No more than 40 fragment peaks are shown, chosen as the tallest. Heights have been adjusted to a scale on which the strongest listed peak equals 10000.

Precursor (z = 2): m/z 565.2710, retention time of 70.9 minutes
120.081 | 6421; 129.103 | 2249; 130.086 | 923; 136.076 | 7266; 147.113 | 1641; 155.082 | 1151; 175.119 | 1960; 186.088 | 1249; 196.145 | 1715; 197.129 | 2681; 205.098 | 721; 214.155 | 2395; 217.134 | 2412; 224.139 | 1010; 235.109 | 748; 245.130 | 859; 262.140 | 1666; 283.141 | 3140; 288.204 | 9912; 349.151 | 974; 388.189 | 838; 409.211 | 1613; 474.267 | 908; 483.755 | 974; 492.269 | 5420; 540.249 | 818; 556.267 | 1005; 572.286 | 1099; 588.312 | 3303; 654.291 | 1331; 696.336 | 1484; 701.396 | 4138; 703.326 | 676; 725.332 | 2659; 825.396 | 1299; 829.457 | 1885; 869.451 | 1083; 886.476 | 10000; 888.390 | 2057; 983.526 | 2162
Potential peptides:
1. QLYANMFDK [99%]
PTMs: none
Precursor mass error: +0.1 ppm
Backbone bonds with an ion: 7 of 8
Measured neutral mass: 1128.527 Da
Order taken from the database: Q1-L2
What each peak is: 147.113 is y1+, 262.140 is y2+, 409.211 is y3+, 540.249 is y4+, 654.291 is y5+, 725.332 is y6+, 888.390 is y7+, 129.103 is y1-H2O+, 130.086 is y1-NH3+, 224.139 is b2-H2O+, 388.189 is b3-NH3+, 572.286 is b5-H2O+, 703.326 is b6-H2O+, 214.155 is a2+, 556.267 is parent-H2O++, 349.151 is int YAN, 120.081 is immonium F, 136.076 is immonium Y
Looks chimeric with: FPGQLNADLR, 2+, precursor 565.80. Ions: 175.119 is y1+, 245.130 is b2+, 288.204 is y2+, 474.267 is y4+, 588.312 is y5+, 701.396 is y6+, 829.457 is y7+, 886.476 is y8+, 983.526 is y9+

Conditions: Species sampled: Bombyx mori. Recorded for this sample: material: whole animal; time: pupa, day 3 post-pupation; stage: pupa. Cleavage enzyme: trypsin. Recorded with HCD fragmentation (instrument: Orbitrap Exploris 480).